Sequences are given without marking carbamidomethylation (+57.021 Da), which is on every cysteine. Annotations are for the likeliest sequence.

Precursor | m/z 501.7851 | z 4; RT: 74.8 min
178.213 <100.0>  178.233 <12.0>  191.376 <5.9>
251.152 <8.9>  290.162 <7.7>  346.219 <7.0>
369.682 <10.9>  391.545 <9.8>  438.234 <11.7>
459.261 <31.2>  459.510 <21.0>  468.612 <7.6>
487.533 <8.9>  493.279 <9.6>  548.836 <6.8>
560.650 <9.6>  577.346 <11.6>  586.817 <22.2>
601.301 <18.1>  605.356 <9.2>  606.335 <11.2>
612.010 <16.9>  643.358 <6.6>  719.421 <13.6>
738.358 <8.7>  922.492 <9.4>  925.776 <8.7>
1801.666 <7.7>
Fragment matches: LH internal at 251.152, b3-H2O at 290.162, y5++ at 369.682, y9+++ at 391.545, y3 at 438.234, y15++++ at 459.261, y15++++ isotope at 459.510, b13+++ at 468.612, y16++++ at 487.533, b11++ at 577.346, y9++ at 586.817, y4 at 601.301, b6 at 606.335, y15+++ at 612.010, y10++ at 643.358, b7 at 719.421, y5 at 738.358
Proposed sequence: GLHQLGLIHLAIHYYQK
Estimated probability: 99%
Modified residues: none
Theoretical neutral mass: 2003.1105 Da
Precursor error: +0.4 ppm
Bonds covered: 9 of 16
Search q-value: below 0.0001
From protein: General transcription factor 3C polypeptide 3 (GTF3C3, Q9Y5Q9)
Order not shown by the fragments: H3-G6, H9-A11, Y15-K17

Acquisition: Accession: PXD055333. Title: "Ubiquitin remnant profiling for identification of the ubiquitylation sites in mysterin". This one is from Homo sapiens. Sample details: strain: HEK293T; material: cells; extract: K-ε-GG ubiquitin remnant peptide enrichment. Digestion of the proteins employed trypsin. The measurements used Orbitrap Fusion Lumos as the mass spectrometer and HCD for fragmentation.